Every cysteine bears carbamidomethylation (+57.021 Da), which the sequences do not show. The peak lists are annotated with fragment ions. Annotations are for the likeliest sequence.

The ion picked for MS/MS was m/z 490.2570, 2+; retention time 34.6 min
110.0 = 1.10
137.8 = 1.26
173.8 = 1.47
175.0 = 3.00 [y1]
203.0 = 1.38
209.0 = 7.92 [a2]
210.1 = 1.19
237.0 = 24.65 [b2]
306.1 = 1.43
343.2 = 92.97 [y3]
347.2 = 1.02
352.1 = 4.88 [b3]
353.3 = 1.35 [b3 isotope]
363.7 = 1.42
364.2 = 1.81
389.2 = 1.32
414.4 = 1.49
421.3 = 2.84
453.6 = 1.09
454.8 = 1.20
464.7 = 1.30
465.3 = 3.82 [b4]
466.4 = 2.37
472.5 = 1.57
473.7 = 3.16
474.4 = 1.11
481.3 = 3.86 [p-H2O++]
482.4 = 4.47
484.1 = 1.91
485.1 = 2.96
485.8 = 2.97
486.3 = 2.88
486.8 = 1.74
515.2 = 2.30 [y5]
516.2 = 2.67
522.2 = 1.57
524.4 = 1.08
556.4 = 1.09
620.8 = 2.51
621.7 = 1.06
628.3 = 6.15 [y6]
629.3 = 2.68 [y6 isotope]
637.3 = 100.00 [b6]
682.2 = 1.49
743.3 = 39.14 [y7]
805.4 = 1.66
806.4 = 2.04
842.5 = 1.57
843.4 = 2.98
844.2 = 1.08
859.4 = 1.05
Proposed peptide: HVDIGDPAR (confidence 0.99)
Calculated mass: 978.4883 Da | Intensity explained: 81% | Bonds covered: 5 of 8 | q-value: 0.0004 | Protein: UspA domain-containing protein (dsmv_0177, S7TNM4) | Location: 90-98 | Order not shown by the fragments: H1-V2, G5-D6, P7-A8

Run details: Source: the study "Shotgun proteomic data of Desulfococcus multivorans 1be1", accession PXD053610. The specimen is from Desulfococcus multivorans DSM 2059. Recorded for this sample: strain: 1be1 (DSM 2059); material: cells; extract: whole-cell lysate, tryptic digest (soluble proteins, shotgun). Protease for the digest: trypsin. MS/MS acquired on Bruker Daltonics amaZon series. Fragment masses are of low resolution, good to about 0.5 m/z.